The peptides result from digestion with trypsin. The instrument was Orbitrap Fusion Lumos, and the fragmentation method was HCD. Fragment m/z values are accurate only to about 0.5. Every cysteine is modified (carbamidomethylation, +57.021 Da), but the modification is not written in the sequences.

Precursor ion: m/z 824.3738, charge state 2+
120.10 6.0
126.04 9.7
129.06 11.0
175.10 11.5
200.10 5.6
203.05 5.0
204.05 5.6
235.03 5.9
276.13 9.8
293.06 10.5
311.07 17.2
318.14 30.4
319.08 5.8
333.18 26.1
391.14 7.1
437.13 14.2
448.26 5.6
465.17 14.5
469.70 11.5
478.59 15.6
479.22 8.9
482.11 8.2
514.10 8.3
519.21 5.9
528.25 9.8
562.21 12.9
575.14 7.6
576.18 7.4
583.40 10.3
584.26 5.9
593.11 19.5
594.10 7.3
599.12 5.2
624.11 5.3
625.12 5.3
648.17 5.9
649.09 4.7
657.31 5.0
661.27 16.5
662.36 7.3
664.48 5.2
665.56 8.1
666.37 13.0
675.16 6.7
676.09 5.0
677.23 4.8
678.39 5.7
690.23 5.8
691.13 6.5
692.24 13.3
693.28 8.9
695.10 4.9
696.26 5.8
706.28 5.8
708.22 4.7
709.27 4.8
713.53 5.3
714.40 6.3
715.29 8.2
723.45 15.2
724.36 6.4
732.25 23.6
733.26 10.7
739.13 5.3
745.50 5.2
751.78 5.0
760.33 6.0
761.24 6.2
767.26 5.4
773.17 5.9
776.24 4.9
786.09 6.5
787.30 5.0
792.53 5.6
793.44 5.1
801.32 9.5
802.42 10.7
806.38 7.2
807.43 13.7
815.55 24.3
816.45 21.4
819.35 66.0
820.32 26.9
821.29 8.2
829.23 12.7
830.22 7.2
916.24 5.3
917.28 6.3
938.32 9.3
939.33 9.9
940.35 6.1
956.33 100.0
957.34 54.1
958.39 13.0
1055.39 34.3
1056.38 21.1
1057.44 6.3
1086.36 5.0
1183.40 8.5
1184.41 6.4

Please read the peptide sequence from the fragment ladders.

The 2+ precursor at m/z 824.3738 corresponds to a neutral mass of 1646.733 Da.

y series, reading in from the C-terminus, initial value water plus a proton (19.018):
y? 333.18: +314.16 = a gap that may be K/Q + W (this step gives no order)
y? 448.26: +115.08 = D
y? 562.21: +113.95 = N
y? 661.27: +99.06 = V
y? 732.25: +70.98 = A
y? 819.35: +87.10 = S
y? 956.33: +136.98 = H
y? 1055.39: +99.06 = V
The last y ion falls 592.35 short of MH+, which corresponds to an unread stretch

b fragments, read from the N-terminus, starting with one proton (1.007):
b2 203.05: +202.04 = a gap that may be A + M, or D + S, or T + T (this step gives no order)
b3 318.14: +115.09 = D
b4 465.17: +147.03 = F
b5 593.11: +127.94 = K/Q
b6 692.24: +99.13 = V
b7 829.23: +136.99 = H
b8 916.24: +87.01 = S
b10 1086.36: +170.12 = a gap that may be A + V, or G + L/I (this step gives no order)

From these steps alone: (202.04 Da)DF(K/Q)VHSAVND(314.16 Da).

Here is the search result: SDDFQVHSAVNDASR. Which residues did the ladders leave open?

202.04 Da is SD, whose residues add up to 202.059.
314.16 Da is ASR, whose residues add up to 314.170.
Whole peptide: calculated 1646.728 Da, measured 1646.733.

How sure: very strong
Fragment ions:
120.10: imm F
175.10: y1 or a2
203.05: b2
318.14: b3
333.18: y3
437.13: a4
448.26: y4
465.17: b4
478.59: y9^2+
528.25: y10^2+
562.21: y5
575.14: b5-18
593.11: b5
594.10: b5 isotope
661.27: y6
662.36: y6 isotope
675.16: b6-17
692.24: b6
715.29: y7-17
723.45: y13^2+
732.25: y7
733.26: y7 isotope
801.32: y8-18 or a7
815.55: parent-18^2+
819.35: y8
820.32: y8 isotope
829.23: b7
830.22: b7 isotope
916.24: b8
938.32: y9-18
939.33: y9-17
940.35: y9-17 isotope
956.33: y9
957.34: y9 isotope
1055.39: y10
1056.38: y10 isotope
1086.36: b10
1183.40: y11 or b11-17